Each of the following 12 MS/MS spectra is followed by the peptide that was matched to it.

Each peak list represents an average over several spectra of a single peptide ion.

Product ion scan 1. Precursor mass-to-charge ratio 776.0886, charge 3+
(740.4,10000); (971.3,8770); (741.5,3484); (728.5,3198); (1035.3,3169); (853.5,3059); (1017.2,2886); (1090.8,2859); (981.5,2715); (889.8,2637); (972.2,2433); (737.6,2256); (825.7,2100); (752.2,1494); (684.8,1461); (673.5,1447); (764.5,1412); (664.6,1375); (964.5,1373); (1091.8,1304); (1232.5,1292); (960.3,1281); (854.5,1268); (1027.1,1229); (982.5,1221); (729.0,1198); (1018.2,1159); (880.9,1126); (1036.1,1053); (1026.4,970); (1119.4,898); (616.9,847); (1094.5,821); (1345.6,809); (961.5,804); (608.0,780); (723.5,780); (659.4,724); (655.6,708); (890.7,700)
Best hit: NPTKQHSSTLESYLIKPVQR (prob. 90%)
Monoisotopic mass: 2325.2441 Da; Bonds covered: 5 of 19
What each peak is: 608.0 y10-H2O(2+) | 616.9 y10(2+) | 655.6 b12(2+) | 673.5 y11(2+) | 723.5 y6-NH3 | 728.5 b13-H2O(2+) | 737.6 b13(2+) | 740.4 y6 | 741.5 y6 iso1 | 853.5 y7 | 854.5 y7 iso1 | 981.5 b9 | 982.5 b9 iso1 | 1094.5 b10 | 1232.5 y10 | 1345.6 y11

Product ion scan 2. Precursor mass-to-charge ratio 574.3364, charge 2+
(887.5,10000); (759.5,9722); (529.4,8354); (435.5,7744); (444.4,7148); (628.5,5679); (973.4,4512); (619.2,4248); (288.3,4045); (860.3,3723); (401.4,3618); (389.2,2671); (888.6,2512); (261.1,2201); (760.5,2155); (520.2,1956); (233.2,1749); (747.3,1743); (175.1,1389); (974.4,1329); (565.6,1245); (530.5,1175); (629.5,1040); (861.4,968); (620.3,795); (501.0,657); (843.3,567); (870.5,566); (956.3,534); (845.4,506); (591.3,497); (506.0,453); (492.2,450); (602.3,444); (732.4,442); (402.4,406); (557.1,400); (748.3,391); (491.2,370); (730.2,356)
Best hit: FLQMVQLLR (prob. 99%)
Monoisotopic mass: 1146.6583 Da; Bonds covered: 8 of 8
What each peak is: 175.1 y1 | 233.2 a2 | 261.1 b2 | 288.3 y2 | 389.2 b3 | 401.4 y3 | 402.4 y3 iso1 | 444.4 y7(2+) | 492.2 a4 | 501.0 y8(2+) | 520.2 b4 | 529.4 y4 | 530.5 y4 iso1 | 565.6 prec-H2O(2+) | 591.3 a5 | 602.3 b5-NH3 | 619.2 b5 | 620.3 b5 iso1 | 628.5 y5 | 629.5 y5 iso1 | 730.2 b6-NH3 | 747.3 b6 | 748.3 b6 iso1 | 759.5 y6 | 760.5 y6 iso1 | 843.3 b7-NH3 | 860.3 b7 | 861.4 b7 iso1 | 870.5 y7-NH3 | 887.5 y7 | 888.6 y7 iso1 | 973.4 b8 | 974.4 b8 iso1

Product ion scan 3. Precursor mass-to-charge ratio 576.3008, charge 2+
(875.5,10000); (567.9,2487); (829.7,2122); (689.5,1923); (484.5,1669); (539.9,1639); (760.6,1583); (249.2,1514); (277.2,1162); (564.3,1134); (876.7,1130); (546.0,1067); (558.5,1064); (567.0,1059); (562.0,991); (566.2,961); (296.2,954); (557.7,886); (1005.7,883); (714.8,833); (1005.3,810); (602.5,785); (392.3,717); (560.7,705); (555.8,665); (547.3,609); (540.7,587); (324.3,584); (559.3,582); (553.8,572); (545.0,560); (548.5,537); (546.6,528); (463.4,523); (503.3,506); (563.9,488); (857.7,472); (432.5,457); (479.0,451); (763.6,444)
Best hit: LYDASENVIK (prob. 99%)
Monoisotopic mass: 1150.5870 Da; Bonds covered: 5 of 9
What each peak is: 249.2 a2 | 277.2 b2 | 392.3 b3 | 463.4 b4 | 602.5 y5 | 689.5 y6 | 760.6 y7 | 857.7 y8-H2O | 875.5 y8 | 1005.7 b9

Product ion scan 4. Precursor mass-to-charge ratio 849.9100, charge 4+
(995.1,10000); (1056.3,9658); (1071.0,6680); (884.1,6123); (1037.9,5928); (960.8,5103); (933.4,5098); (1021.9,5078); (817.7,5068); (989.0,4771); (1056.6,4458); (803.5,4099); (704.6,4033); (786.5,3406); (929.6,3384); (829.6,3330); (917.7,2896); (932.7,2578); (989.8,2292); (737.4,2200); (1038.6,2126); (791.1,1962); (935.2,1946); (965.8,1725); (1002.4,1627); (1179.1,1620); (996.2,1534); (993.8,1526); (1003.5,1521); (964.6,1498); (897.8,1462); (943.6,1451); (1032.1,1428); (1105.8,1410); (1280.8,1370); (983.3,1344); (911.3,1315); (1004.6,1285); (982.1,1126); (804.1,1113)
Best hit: SVVEWFYEFVPGAAFMLGFSERMDKNPSR (prob. 90%)
Monoisotopic mass: 3395.6107 Da; Bonds covered: 9 of 28; Protein: Vitellogenin-2 (VTG2, P02845); Protein's organism: Gallus gallus
What each peak is: 704.6 y19(3+) | 786.5 y21(3+) | 829.6 y22(3+) | 884.1 y23(3+) | 911.3 b7 | 943.6 y16(2+) | 995.1 y25(3+) | 1037.9 y26(3+) | 1056.3 y19(2+) | 1071.0 y27(3+) | 1105.8 y20(2+) | 1179.1 y21(2+)

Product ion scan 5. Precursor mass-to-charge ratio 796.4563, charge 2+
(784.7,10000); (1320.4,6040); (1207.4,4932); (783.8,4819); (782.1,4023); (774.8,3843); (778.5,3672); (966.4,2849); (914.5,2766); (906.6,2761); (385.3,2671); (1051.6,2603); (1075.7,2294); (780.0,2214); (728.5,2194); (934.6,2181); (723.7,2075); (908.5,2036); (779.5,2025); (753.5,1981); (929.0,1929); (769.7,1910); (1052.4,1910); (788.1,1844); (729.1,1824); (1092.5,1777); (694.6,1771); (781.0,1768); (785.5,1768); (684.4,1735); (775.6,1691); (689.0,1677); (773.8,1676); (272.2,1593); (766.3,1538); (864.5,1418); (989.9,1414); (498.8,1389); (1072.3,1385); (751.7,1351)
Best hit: Q[Gln->pyro-Glu]LELNLDVSVLLPR (prob. 90%)
Monoisotopic mass: 1590.8981 Da; Bonds covered: 5 of 13
What each peak is: 272.2 y2 | 385.3 y3 | 684.4 y6 | 694.6 b6 | 783.8 y7 | 908.5 b8 | 1207.4 b11

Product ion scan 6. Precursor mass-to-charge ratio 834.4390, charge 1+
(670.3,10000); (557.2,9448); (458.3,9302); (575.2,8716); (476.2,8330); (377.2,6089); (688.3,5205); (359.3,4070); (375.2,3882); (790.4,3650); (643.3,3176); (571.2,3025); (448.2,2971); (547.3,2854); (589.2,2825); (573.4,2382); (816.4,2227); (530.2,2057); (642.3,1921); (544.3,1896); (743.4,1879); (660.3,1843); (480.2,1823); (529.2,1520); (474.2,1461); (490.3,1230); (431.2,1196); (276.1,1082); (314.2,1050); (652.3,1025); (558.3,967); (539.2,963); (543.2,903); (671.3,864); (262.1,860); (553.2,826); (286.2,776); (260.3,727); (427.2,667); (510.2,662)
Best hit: TC[Carbamidomethyl]DVVLK (prob. 99%)
Monoisotopic mass: 833.4317 Da; Bonds covered: 5 of 6
What each peak is: 260.3 y2 | 262.1 b2 | 359.3 y3 | 377.2 b3 | 448.2 a4 | 458.3 y4 or b4-H2O | 476.2 b4 | 547.3 a5 | 557.2 b5-H2O | 558.3 b5-H2O iso1 | 573.4 y5 | 575.2 b5 | 660.3 a6 | 670.3 b6-H2O | 671.3 b6-H2O iso1 | 688.3 b6 | 816.4 prec-H2O

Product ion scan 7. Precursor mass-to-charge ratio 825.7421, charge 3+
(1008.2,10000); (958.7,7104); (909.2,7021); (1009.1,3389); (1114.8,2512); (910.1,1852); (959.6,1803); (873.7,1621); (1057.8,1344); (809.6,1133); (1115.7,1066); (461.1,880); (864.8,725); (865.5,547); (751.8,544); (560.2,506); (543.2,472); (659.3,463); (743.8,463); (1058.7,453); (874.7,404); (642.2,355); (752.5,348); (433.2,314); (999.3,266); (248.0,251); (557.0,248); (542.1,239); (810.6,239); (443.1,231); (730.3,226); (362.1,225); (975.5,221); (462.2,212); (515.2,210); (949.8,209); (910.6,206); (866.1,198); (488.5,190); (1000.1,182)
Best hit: SC[Carbamidomethyl]NVVVAQDC[Carbamidomethyl]TEHPKFIITTR (prob. 99%)
Monoisotopic mass: 2474.2046 Da; Bonds covered: 10 of 20; Protein: Vitellogenin-1 (VTG1, P87498); Protein's organism: Gallus gallus
What each peak is: 248.0 b2 | 362.1 b3 | 443.1 b4-H2O | 461.1 b4 | 462.2 b4 iso1 | 543.2 b5-NH3 | 557.0 y9(2+) | 560.2 b5 | 642.2 b6-NH3 | 659.3 b6 | 730.3 b7 | 751.8 y12(2+) | 809.6 y13(2+) | 873.7 y14(2+) | 909.2 y15(2+) | 958.7 y16(2+) | 975.5 y8 | 1008.2 y17(2+) | 1057.8 y18(2+) | 1114.8 y19(2+)

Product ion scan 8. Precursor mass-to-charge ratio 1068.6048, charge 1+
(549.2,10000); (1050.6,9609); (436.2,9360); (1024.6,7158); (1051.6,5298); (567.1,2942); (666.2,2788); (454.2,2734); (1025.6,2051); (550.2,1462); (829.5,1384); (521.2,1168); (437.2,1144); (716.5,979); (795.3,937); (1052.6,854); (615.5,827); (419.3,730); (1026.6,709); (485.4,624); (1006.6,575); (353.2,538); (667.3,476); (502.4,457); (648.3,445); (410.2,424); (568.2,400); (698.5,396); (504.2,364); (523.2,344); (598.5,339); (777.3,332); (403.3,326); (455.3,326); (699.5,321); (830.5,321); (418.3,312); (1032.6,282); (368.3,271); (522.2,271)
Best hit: Q[Gln->pyro-Glu]QLTLVEVR (prob. 99%)
Monoisotopic mass: 1067.5975 Da; Bonds covered: 6 of 8; Protein: Vitellogenin-2 (VTG2, P02845); Protein's organism: Gallus gallus
What each peak is: 436.2 b4-H2O | 437.2 b4-H2O iso1 | 454.2 b4 | 455.3 b4 iso1 | 549.2 b5-H2O | 550.2 b5-H2O iso1 | 567.1 b5 | 568.2 b5 iso1 | 615.5 y5 | 666.2 b6 | 667.3 b6 iso1 | 716.5 y6 | 795.3 b7 | 829.5 y7 | 830.5 y7 iso1 | 1050.6 prec-H2O

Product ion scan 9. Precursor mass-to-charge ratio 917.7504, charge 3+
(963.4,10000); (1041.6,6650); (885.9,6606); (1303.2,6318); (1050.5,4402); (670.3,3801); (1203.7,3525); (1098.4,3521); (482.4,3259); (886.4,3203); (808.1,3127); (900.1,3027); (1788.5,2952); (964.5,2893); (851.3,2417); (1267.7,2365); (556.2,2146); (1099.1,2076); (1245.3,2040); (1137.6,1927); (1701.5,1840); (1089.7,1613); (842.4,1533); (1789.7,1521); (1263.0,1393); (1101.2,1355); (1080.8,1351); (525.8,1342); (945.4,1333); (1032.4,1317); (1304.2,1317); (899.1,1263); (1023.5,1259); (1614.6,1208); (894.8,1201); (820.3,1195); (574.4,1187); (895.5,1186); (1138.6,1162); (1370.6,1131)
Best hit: IITEVNPESEEEDESSPYEDIQAK (prob. 90%)
Monoisotopic mass: 2750.2294 Da; Bonds covered: 12 of 23; Protein: Vitellogenin-2 (VTG2, P02845); Protein's organism: Gallus gallus
What each peak is: 482.4 y8(2+) | 525.8 y9(2+) | 556.2 b5 or y5-H2O | 574.4 y5 | 670.3 b6 | 808.1 b14(2+) | 820.3 y14(2+) | 842.4 b15-H2O(2+) | 851.3 b15(2+) | 885.9 b16-H2O(2+) | 894.8 b16(2+) | 945.4 y8-H2O | 963.4 y8 | 964.5 y8 iso1 | 1032.4 y9-H2O or y18-H2O(2+) | 1041.6 y18(2+) | 1050.5 y9 | 1089.7 b19(2+) or y19-H2O(2+) | 1098.4 y19(2+) | 1137.6 y10 | 1138.6 y10 iso1 | 1203.7 b21(2+) | 1263.0 y22(2+) | 1267.7 b22(2+) | 1303.2 b23(2+) | 1370.6 b12 | 1614.6 b14 | 1701.5 b15 | 1788.5 b16 | 1789.7 b16 iso1

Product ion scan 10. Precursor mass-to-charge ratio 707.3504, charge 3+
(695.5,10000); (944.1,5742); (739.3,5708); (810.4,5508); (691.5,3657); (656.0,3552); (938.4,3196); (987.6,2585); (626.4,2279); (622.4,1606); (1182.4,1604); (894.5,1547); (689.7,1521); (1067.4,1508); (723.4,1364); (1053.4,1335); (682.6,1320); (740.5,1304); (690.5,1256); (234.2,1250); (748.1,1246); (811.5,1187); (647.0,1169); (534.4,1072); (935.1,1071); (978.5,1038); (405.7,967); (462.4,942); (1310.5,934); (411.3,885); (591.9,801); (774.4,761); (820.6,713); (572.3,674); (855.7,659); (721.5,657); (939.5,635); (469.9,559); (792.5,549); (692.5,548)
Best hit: EHDTAAESLIDQSAVLHQR (prob. 90%)
Monoisotopic mass: 2119.0294 Da; Bonds covered: 5 of 18
What each peak is: 405.7 y7(2+) | 469.9 y8(2+) | 534.4 b10(2+) | 591.9 b11(2+) | 656.0 b12(2+) | 723.4 y6 | 739.3 y13-H2O(2+) | 748.1 y13(2+) | 792.5 y7-H2O | 810.4 y7 | 811.5 y7 iso1 | 938.4 y8 | 939.5 y8 iso1 | 1053.4 y9 | 1067.4 b10 | 1182.4 b11 | 1310.5 b12

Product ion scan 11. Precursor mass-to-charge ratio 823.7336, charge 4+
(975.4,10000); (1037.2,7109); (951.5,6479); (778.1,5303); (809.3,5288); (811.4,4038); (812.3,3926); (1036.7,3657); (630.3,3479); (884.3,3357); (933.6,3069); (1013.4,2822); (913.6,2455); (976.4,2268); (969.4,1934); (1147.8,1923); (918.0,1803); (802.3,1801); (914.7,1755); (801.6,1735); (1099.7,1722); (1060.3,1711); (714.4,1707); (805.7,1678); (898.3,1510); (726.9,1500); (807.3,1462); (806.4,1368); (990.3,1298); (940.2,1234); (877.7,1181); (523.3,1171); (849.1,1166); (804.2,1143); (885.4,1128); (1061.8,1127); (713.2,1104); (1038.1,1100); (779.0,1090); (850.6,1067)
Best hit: IAALATTGQMARKLAVQLKVQWGIIPSWIK (prob. 99%)
Monoisotopic mass: 3290.9053 Da; Bonds covered: 8 of 29; Protein: Vitellogenin-1 (VTG1, P87498); Protein's organism: Gallus gallus
What each peak is: 523.3 b6-H2O | 630.3 y5 | 884.3 y23(3+) | 898.3 y15(2+) | 913.6 y8 | 914.7 y8 iso1 | 933.6 y16(2+) | 990.3 y17(2+) | 1036.7 y28(3+) | 1099.7 y9

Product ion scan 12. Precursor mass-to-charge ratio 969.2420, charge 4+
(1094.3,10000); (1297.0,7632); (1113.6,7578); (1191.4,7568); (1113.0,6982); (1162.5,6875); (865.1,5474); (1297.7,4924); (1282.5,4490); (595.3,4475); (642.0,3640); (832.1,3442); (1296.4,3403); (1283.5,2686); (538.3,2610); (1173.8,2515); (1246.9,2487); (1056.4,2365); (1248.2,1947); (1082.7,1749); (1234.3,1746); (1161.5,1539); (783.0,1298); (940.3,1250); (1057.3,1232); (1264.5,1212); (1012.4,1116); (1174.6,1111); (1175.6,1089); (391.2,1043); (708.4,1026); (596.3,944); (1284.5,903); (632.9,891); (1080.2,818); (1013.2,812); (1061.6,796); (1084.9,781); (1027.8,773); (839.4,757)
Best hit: LEWPKVPSNVRSVVEWFYEFVPGAAFMLGFSER (prob. 90%)
Monoisotopic mass: 3872.9389 Da; Bonds covered: 11 of 32; Protein: Vitellogenin-2 (VTG2, P02845); Protein's organism: Gallus gallus
What each peak is: 391.2 y3 | 538.3 y4 | 595.3 y5 | 596.3 y5 iso1 | 642.0 y12(2+) | 708.4 y6 | 783.0 b19(3+) | 832.1 b20(3+) | 839.4 y7 | 865.1 b21(3+) | 1027.8 b17(2+) | 1056.4 b27(3+) | 1094.3 b28(3+) | 1113.0 b29(3+) | 1173.8 b19(2+) | 1191.4 y20(2+) | 1234.3 b32(3+) | 1246.9 b20(2+) | 1264.5 y12-H2O | 1282.5 y12 | 1283.5 y12 iso1 | 1297.0 b21(2+)

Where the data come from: Organism(s): Gallus gallus. Which fragmentation method? CID. Expect fragment mass errors of up to 0.5 m/z.